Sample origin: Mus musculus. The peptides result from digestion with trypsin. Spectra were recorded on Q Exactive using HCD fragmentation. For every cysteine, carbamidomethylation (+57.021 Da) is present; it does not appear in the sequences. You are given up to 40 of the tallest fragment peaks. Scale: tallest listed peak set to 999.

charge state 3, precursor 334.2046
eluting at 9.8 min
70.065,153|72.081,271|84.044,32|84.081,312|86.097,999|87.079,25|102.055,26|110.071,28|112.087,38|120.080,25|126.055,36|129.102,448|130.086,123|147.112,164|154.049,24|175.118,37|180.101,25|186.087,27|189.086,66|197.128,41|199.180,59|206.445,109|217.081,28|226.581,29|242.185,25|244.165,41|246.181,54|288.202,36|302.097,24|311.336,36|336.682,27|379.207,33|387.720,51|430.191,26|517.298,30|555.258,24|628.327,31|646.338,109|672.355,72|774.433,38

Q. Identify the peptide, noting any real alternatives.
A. LIKEGDVVK 0.99

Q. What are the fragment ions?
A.
  72.081 imm(V)
  84.044 imm(E-H2O)
  84.081 imm(K-NH3)
  86.097 imm(L/I)
  102.055 imm(E)
  129.102 y1-H2O+
  130.086 y1-NH3+
  147.112 y1+
  199.180 a2+
  242.185 int. IK
  246.181 y2+
  302.097 int. EGD
  379.207 y7-NH3++
  387.720 y7++
  430.191 int. KEGD
  517.298 y5+
  628.327 y6-H2O+
  646.338 y6+
  774.433 y7+